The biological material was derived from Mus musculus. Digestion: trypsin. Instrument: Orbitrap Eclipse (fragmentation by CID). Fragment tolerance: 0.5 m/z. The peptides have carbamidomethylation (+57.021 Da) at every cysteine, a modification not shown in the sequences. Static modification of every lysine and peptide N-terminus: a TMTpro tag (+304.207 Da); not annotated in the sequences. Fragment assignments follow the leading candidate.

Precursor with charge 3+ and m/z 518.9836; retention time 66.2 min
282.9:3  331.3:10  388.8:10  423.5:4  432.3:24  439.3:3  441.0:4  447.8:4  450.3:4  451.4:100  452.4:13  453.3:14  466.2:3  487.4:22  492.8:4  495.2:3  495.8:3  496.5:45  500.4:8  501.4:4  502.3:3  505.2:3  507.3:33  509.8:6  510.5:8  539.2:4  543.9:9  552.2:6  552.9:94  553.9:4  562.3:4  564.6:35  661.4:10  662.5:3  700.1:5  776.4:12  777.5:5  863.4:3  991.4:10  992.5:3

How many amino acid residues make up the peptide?
9 residues long.

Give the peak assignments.
451.4: y1; 552.9: b8^2+; 496.5: b7^2+; 564.6: y2; 432.3: b6^2+; 487.4: b7-H2O^2+ or b2-H2O; 452.4: y1 iso1; 776.4: b5; 331.3: b4^2+; 661.4: b4; 991.4: b7; 388.8: b5^2+; 543.9: b8-H2O^2+; 777.5: b5 iso1; 562.3: b3; 447.8: y5^2+; 282.9: y2^2+; 992.5: b7 iso1; 505.2: b2; 863.4: b6; 662.5: b4 iso1

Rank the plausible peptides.
  SLGVDSQIK (confidence 0.99)

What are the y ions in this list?
y1, y2 and y5.